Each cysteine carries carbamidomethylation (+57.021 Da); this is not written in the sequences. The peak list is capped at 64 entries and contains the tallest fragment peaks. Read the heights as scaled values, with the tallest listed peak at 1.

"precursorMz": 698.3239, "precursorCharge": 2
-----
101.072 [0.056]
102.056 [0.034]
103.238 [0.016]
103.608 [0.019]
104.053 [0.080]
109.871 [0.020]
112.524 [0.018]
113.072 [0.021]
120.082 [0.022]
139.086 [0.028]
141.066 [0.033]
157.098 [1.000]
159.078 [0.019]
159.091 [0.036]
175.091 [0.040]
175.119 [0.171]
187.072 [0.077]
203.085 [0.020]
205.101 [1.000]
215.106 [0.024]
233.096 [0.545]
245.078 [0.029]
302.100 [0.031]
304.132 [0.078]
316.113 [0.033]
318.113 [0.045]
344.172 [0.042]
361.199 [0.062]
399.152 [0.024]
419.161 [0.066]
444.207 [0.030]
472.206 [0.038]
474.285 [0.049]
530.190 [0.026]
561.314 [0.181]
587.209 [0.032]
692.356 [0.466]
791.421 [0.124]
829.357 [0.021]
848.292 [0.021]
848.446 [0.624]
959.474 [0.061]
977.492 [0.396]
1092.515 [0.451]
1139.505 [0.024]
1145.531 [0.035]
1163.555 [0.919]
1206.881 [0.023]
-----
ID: TMADEGVMSLWR
Assignment confidence: 99%
Chemical formula: C59H94N16O19S2 | Monoisotopic mass: 1394.6323 Da | Error: +0.7 ppm | Matched intensity: 93% | Bond coverage: 10 of 11 | Source protein: ADP/ATP translocase (FUG_LOCUS355984, A0A2H3FKN8) | Location: 69-80 | Observed mass: 1394.633 Da | Order not fixed by the main ion series: T1-M2
Fragment annotation: internal-GV at 157.098 | a2+ at 205.101 | y10+ at 1163.555 | y7+ at 848.446 | b2+ at 233.096 | y5+ at 692.356 | y9+ at 1092.515 | y8+ at 977.492 | y4+ at 561.314 | y1+ at 175.119 | y6+ at 791.421 | M immonium at 104.053 | b3+ at 304.132 | internal-AD at 187.072 | b4+ at 419.161 | y2+ at 361.199 | y8-H2O+ at 959.474 | y3+ at 474.285 | internal-MAD at 318.113 | y2-NH3+ at 344.172 | internal-MA-CO at 175.091 | W immonium at 159.091 | E immonium at 102.056 | internal-ADE at 316.113 | b6-H2O+ at 587.209 | internal-DEG at 302.100 | internal-DE at 245.078 | b5-H2O+ at 530.190 | internal-MA at 203.085 | internal-AD-CO at 159.078

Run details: Sample: Fusarium graminearum. The protease here was trypsin. The measurements were made on Q Exactive.